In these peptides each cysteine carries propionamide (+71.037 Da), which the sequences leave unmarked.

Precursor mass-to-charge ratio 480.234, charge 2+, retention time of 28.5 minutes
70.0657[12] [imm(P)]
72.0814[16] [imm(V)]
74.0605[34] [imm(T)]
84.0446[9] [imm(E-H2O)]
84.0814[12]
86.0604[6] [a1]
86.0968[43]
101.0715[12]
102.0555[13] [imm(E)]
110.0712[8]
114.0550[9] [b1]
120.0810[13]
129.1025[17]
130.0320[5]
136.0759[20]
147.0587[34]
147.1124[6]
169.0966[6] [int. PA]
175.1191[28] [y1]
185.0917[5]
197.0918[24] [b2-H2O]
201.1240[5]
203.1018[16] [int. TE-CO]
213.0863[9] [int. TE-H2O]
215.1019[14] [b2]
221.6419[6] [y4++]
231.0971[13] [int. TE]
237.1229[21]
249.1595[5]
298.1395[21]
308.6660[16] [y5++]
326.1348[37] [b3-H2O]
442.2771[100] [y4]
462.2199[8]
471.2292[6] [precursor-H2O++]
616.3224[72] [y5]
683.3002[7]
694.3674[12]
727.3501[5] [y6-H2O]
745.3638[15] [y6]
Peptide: (ac)-ATECPAVR 99%
Modifications: acetylation on the N-terminus | Formula: C39H66N12O14S | Theoretical neutral mass: 958.4542 Da | Share of listed intensity explained: 65% | Cleavages seen: 5 of 7 | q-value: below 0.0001 | Species: Bos taurus | Measured neutral mass: 958.453 Da | Residues whose order the peaks leave open: P5-V7

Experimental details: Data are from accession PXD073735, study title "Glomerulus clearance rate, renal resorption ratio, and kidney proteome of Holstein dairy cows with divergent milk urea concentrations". Material from Bos taurus was analysed. Proteins were subjected to digestion with trypsin. Acquisition was done on Q Exactive HF.